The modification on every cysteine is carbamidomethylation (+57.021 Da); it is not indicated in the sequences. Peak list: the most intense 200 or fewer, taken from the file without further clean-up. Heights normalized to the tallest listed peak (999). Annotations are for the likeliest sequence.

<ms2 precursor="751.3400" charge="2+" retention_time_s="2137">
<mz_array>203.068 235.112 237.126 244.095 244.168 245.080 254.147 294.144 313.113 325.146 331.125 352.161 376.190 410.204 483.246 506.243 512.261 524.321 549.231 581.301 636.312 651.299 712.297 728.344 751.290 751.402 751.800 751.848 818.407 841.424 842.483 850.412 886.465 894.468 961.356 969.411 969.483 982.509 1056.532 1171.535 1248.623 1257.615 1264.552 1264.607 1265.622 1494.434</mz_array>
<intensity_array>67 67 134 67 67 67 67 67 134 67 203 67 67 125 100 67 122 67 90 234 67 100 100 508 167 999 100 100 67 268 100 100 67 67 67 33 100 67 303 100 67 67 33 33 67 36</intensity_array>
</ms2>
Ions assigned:
mz,ion
203.068,b2
313.113,b3-H2O
331.125,b3
506.243,y4-H2O
728.344,y6
841.424,y7
969.483,y8
1056.532,y9
1171.535,y10
Suggested sequence: DSQDSQLFGPHDR
How sure: 0.99
Mods: none
Elemental formula: C62H92N20O24
Monoisotopic mass: 1500.6593 Da
Matched intensity: 31%
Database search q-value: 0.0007

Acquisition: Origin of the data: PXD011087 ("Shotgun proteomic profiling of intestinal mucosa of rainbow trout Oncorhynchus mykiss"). The sample was sourced from Oncorhynchus mykiss. Experimental condition: material: posterior intestinal mucosa; treatment: Yersinia ruckeri biotype 2 (A7959-11) bath exposure; time: 3 days post exposure; extract: FASP tryptic digest. Digestion protease: trypsin. The mass spectrometer used for acquisition was TripleTOF 5600.